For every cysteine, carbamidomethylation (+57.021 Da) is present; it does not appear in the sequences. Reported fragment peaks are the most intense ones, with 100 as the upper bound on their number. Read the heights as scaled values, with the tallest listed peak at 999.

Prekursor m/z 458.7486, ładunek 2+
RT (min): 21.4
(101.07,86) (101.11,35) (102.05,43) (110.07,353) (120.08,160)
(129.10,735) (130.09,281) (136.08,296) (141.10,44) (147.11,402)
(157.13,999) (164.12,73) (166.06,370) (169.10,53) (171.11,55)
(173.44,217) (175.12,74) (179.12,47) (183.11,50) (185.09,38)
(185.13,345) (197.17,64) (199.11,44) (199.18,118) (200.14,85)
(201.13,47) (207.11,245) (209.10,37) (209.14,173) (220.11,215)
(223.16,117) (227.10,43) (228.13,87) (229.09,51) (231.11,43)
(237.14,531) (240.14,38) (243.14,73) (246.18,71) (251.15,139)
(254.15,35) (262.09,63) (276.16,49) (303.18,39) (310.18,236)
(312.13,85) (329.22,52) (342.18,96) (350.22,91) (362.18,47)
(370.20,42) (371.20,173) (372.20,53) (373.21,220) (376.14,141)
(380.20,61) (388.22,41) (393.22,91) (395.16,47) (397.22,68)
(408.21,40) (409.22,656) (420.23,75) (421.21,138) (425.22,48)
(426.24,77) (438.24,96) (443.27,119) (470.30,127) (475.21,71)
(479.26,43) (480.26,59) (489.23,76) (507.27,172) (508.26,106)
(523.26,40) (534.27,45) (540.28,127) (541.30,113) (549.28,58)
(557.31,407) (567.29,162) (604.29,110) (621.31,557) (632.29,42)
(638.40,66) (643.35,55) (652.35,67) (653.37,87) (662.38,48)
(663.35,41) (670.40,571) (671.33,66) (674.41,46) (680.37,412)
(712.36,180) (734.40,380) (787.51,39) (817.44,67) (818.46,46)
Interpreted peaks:
immonium Q	101.07
immonium K	101.11
immonium E	102.05
immonium H	110.07
y1-H2O	129.10
y1-NH3	130.09
immonium Y	136.08
y1	147.11
a2	209.14
b2	237.14
b4^2+	240.14
y2	310.18
b3	350.22
internal HLE-H2O	362.18
internal LEQ	371.20
internal HLE	380.20
y6^2+	409.22
y3-H2O	420.23
y3-NH3	421.21
y3	438.24
b4	479.26
y4-H2O	549.28
y4	567.29
y5-NH3	663.35
y5	680.37
y6	817.44
Best hit: VHLEQYK
Confidence: 0.99
Molecular formula: C42H65N11O12; Precursor mass error: +1.3 ppm; Explained intensity: 37%; Bond coverage: 6 of 6; From protein: ABC transporter, ATP-binding protein (HMPREF0397_0119, D5RA84); Taxon: Fusobacterium nucleatum; Observed mass: 915.483 Da

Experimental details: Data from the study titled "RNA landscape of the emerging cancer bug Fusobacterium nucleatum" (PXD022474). Sample origin: Fusobacterium nucleatum subsp. nucleatum ATCC 23726. Experimental condition: strain: ATCC 23726. The proteins were cleaved with trypsin. The measurements used Orbitrap Fusion as the mass spectrometer and HCD for fragmentation.